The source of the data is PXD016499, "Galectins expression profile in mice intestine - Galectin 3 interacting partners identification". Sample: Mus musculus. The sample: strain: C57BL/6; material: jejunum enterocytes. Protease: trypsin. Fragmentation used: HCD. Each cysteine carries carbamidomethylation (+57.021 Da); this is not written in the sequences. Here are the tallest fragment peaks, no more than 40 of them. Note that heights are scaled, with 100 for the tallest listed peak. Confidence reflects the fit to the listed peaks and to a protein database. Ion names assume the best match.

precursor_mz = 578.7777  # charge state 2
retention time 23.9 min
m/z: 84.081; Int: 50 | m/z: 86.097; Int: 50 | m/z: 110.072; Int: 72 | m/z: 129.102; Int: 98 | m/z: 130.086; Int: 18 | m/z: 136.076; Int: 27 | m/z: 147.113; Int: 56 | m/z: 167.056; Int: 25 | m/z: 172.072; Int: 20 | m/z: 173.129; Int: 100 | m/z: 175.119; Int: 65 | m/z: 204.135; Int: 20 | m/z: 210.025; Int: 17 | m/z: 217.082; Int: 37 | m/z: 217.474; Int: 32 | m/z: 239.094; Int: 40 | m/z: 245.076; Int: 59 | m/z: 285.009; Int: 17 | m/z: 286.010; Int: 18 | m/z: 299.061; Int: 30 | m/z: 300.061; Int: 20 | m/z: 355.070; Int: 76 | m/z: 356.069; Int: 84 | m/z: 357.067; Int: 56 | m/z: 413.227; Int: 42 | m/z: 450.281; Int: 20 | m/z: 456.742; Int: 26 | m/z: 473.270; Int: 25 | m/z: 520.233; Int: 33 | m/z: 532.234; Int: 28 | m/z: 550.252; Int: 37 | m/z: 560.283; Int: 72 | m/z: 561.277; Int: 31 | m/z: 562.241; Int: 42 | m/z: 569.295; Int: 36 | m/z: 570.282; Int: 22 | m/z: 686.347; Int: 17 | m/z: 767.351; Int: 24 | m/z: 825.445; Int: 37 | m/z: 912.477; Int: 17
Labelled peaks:
84.081 Imm-K-NH3
86.097 Imm-L/I
110.072 Imm-H
129.102 y(1)-H2O
130.086 y(1)-NH3
147.113 y(1)
217.082 a(2)
245.076 b(2)
413.227 y(7)++
456.742 y(8)++
825.445 y(7)
912.477 y(8)
Interpretation: DESPLTHETK
Confidence: 0.90
PTMs: none
Formula: C48H77N13O20
Monoisotopic mass: 1155.5408 Da
Bond coverage: 3 of 9
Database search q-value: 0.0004
Protein: Mucosa-associated lymphoid tissue lymphoma translocation protein 1 homolog (Malt1, Q2TBA3)
Protein's organism: Mus musculus
Order taken from the database: D1-E2, P4-T9